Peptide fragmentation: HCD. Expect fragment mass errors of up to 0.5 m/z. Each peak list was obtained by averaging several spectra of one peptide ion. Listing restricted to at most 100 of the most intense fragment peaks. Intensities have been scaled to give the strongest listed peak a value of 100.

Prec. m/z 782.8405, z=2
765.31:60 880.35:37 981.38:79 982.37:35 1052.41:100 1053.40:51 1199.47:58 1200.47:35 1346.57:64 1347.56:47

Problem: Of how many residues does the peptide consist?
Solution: 13 residues long.

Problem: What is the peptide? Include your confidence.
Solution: AM[Oxidation]FFATDFDDNVR, 0.99

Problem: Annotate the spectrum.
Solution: 765.31 = y6; 880.35 = y7; 981.38 = y8; 982.37 = y8 iso1; 1052.41 = y9; 1053.40 = y9 iso1; 1199.47 = y10; 1200.47 = y10 iso1; 1346.57 = y11; 1347.56 = y11 iso1

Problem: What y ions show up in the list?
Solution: y6, y7, y8, y9, y10 and y11.

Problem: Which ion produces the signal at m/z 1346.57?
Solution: You are looking at y11 at m/z 1346.57, which corresponds to the last 11 residues (FFATDFDDNVR), charge 1+.

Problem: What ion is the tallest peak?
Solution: The signal at m/z 1052.41 corresponds to y9, namely the last 9 residues (ATDFDDNVR), charge 1+.